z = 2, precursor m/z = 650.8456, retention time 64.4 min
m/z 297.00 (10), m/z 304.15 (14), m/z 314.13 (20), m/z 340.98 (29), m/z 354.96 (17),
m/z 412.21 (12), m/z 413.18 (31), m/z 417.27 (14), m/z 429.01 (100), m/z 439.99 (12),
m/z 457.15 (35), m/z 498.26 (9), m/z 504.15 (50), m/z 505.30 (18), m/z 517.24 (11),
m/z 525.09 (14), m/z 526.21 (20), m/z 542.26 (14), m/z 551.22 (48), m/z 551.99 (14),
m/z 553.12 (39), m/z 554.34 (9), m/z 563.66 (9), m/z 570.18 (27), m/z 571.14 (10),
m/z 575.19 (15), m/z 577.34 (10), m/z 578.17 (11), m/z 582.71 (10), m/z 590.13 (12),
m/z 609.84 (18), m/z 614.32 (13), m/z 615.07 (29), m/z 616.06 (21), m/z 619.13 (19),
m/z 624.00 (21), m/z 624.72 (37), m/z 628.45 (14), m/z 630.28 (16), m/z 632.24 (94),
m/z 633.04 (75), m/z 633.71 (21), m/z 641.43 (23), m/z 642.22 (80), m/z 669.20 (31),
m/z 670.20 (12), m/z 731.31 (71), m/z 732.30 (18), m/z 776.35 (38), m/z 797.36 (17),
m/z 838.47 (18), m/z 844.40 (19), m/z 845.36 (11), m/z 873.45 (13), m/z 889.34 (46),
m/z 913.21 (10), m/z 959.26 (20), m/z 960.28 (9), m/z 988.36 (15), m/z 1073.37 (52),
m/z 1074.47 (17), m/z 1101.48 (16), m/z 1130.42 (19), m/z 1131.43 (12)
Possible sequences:
#1 (cam)-LGNDLVQSIER [medium]
Peaks accounted for: 632.24 is y5, 642.22 is prec-H2O 2+, 731.31 is y6, 1073.37 is y9, 504.15 is y4, 553.12 is b5-NH3, 457.15 is b4, 669.20 is b6, 570.18 is b5, 314.13 is a3, 844.40 is y7, 1130.42 is y10, 505.30 is y4 iso1, 732.30 is y6 iso1, 797.36 is b7, 1074.47 is y9 iso1, 417.27 is y3, 304.15 is y2, 1131.43 is y10 iso1, 670.20 is b6 iso1, 439.99 is b4-NH3, 845.36 is y7 iso1, 571.14 is b5 iso1

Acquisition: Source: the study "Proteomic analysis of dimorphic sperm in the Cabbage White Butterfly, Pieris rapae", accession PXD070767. Source organism: Pieris rapae rapae. Proteolysis was carried out with trypsin. Instrument: Orbitrap Fusion Lumos; fragmentation: CID. Expect fragment mass errors of up to 0.5 m/z.